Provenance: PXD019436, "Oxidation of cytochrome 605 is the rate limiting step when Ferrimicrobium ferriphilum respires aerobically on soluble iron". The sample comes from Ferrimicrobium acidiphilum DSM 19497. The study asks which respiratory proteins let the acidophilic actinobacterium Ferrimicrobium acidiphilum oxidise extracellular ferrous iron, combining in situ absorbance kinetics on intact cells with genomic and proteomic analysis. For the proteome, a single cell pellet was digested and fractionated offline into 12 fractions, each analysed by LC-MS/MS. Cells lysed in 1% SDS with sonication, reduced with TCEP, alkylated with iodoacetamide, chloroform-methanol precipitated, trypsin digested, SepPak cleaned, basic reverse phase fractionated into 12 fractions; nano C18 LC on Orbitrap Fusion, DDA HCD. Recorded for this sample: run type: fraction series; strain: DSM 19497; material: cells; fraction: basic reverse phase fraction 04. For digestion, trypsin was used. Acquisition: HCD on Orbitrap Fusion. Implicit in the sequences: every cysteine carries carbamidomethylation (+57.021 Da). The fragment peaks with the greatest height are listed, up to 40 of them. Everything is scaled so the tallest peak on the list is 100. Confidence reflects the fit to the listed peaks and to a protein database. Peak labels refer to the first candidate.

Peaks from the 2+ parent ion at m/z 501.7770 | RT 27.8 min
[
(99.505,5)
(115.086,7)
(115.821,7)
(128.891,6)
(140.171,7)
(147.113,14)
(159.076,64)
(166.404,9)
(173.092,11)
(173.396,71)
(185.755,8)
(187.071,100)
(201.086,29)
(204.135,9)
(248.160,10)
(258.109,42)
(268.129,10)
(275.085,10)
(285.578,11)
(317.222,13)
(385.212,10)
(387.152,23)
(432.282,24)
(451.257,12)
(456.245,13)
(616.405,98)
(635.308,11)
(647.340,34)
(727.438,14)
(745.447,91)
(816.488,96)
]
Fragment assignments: y1 +K = 147.113, y2 +T = 248.160, y4 +AI = 432.282, y6 +IA = 616.405, y7 +E = 745.447, y8 +A = 816.488, b2 +DA = 187.071, b3 +A = 258.109, b4 +E = 387.152, y7-H2O = 727.438, a2 = 159.076, AE-CO internal = 173.092, AE internal = 201.086, AAEI internal = 385.212
Proposed sequence: DAAEIAAITK
Confidence in the match: confident
Formula: C43H75N11O16; Error: +0.1 ppm; Share of listed intensity explained: 72%; Bonds covered: 6 of 9; Measured neutral mass: 1001.539 Da; Order not fixed by the main ion series: D1-A2, I5-A6, A7-I8